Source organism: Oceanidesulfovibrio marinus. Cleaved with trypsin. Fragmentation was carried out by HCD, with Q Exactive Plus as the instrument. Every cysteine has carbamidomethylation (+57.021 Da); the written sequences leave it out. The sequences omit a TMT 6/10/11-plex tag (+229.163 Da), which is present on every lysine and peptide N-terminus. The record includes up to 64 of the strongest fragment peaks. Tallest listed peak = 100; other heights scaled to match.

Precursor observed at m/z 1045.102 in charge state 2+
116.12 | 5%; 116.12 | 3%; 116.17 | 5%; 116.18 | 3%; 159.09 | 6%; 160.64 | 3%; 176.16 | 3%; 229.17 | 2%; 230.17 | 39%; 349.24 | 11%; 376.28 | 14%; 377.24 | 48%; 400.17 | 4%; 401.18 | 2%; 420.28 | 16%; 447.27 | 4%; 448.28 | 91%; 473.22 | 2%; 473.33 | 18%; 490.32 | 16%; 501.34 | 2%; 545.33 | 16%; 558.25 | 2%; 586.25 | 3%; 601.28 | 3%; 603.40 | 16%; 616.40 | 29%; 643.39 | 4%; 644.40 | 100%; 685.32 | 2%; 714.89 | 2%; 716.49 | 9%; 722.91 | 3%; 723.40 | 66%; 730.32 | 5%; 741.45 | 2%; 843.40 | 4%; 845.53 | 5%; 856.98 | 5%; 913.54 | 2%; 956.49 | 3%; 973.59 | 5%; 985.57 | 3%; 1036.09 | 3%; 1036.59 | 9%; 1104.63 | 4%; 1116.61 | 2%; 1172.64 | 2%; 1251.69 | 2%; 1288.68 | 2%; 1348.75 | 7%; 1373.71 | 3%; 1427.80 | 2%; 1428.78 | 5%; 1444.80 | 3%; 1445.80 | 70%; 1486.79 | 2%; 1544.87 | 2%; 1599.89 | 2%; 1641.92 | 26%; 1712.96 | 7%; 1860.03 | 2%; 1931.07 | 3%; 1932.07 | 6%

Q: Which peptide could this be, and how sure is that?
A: FAPVPPFMQEILNK (prob. 0.99)

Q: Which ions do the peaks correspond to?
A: 230.17 (whole tag), 349.24 (a1), 376.28 (y1), 377.24 (b1), 420.28 (a2), 448.28 (b2), 473.22 (internal PPFM), 490.32 (y2), 545.33 (b3), 601.28 (internal PPFMQ), 603.40 (y3), 616.40 (a4), 644.40 (b4), 714.89 (y10-NH3++), 716.49 (y4), 723.40 (y10++), 730.32 (internal PPFMQE), 741.45 (b5), 845.53 (y5), 856.98 (y13++), 973.59 (y6), 985.57 (b7), 1036.09 (precursor-H2O++), 1036.59 (precursor-NH3++), 1104.63 (y7), 1116.61 (b8), 1251.69 (y8), 1348.75 (y9), 1373.71 (b10), 1427.80 (y10-H2O), 1428.78 (y10-NH3), 1445.80 (y10), 1486.79 (b11), 1544.87 (y11), 1599.89 (b12), 1641.92 (y12), 1712.96 (y13)

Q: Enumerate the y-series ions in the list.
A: y1, y2, y3, y4, y5, y6, y7, y8, y9, y10, y11, y12 and y13.

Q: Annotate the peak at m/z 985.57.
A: The peak at m/z 985.57 is assigned to b7, which represents the first 7 residues (FAPVPPF), charge 1+.

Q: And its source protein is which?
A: 3-isopropylmalate dehydratase small subunit (leuD, A0A6P1ZJS0), residues 140 to 153.